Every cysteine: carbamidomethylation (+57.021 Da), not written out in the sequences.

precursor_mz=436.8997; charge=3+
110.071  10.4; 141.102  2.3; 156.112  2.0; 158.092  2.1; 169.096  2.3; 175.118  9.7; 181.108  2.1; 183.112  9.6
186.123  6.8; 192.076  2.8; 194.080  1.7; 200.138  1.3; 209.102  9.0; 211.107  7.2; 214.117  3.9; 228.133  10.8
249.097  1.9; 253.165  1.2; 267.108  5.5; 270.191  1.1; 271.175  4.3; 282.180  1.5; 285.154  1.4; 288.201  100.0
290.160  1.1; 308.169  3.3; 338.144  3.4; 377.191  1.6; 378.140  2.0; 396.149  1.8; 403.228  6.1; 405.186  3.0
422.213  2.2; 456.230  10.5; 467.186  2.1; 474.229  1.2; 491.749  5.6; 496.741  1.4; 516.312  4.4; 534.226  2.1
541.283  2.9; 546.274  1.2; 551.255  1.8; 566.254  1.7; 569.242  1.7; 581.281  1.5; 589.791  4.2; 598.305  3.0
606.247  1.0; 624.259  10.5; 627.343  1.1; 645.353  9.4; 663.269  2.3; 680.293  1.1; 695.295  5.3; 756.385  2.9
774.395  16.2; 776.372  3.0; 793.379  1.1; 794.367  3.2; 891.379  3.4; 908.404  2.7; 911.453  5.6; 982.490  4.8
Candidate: LNVAHEEIDLR [0.99]
Mods: none | Elemental formula: C56H93N17O19 | Protein: DNA repair nuclease/redox regulator APEX1 (APEX1, P27695) | Protein positions: 211-221 | Organism: Homo sapiens | Order not shown by the fragments: none
Peak assignments:
y(2)	288.201
y(6)	774.395
b(2)	228.133
y(7) 2+	456.230
immonium H	110.071
y(1)	175.118
y(5)	645.353
int AH	209.102
b(2)-NH3	211.107
int NV-CO	186.123
y(3)	403.228
y(8) 2+	491.749
y(7)	911.453
int HE	267.108
y(8)	982.490
y(4)	516.312
y(2)-NH3	271.175
y(10)-NH3 2+	589.791
int NV	214.117
int AHE	338.144
int VAH	308.169
y(10) 2+	598.305
y(6)-H2O	756.385
y(9) 2+	541.283
int NVAH	422.213
int AHEE	467.186
y(1)-NH3	158.092
int AH-CO	181.108
int HEE-H2O	378.140
int HE-H2O	249.097
int HEE	396.149
int NVA	285.154
a(2)	200.138
b(7)	793.379
y(5)-H2O	627.343
y(2)-H2O	270.191

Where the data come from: The sample was obtained from Homo sapiens. Peptides were fragmented with HCD.